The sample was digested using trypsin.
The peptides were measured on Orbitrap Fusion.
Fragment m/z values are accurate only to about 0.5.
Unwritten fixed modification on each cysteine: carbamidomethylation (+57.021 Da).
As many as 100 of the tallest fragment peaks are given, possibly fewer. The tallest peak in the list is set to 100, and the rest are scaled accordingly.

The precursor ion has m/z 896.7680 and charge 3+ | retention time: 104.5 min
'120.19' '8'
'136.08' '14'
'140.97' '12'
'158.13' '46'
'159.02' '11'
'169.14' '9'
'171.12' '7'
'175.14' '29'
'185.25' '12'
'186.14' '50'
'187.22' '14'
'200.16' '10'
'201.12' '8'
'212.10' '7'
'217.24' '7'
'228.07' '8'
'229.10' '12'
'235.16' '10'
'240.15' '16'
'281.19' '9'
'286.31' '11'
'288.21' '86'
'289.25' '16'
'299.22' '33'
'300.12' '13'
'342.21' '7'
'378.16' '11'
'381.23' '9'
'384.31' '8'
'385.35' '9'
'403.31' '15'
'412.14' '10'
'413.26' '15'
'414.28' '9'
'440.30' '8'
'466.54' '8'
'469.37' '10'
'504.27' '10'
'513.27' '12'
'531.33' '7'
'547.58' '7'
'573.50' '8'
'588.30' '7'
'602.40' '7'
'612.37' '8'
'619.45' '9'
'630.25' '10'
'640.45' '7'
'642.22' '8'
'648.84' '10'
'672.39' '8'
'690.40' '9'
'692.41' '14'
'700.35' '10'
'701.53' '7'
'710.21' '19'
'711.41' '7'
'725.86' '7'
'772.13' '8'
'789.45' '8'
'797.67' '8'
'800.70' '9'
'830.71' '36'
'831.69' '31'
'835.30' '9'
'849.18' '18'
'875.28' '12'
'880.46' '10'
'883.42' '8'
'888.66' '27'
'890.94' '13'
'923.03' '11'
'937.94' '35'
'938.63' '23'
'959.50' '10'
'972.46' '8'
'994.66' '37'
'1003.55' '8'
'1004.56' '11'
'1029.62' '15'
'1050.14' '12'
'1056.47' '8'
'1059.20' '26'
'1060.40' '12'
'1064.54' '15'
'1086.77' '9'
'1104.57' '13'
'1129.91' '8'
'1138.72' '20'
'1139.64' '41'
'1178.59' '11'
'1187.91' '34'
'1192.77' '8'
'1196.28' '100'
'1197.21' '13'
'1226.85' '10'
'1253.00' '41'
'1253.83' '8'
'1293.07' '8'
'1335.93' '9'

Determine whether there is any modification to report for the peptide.
No.

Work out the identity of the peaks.
* 175.14 = y1
* 288.21 = y2
* 403.31 = y3
* 690.40 = y6
* 381.23 = y7²⁺
* 1004.56 = y9
* 830.71 = y15²⁺
* 937.94 = y17²⁺
* 1138.72 = y20²⁺
* 186.14 = b2
* 299.22 = b3
* 413.26 = b4
* 1029.62 = b9
* 602.40 = y5-NH3
* 672.39 = y6-H2O
* 169.14 = b2-NH3
* 281.19 = b3-H2O
* 158.13 = a2
* 890.94 = p-H2O³⁺

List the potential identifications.
1) NALNCELVDSLREAVENAASEDIR [99%]

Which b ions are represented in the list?
b2, b3, b4 and b9.

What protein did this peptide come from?
Enoyl-CoA hydratase (MSMEG_5639, A0R3Y5), residues 22 to 45.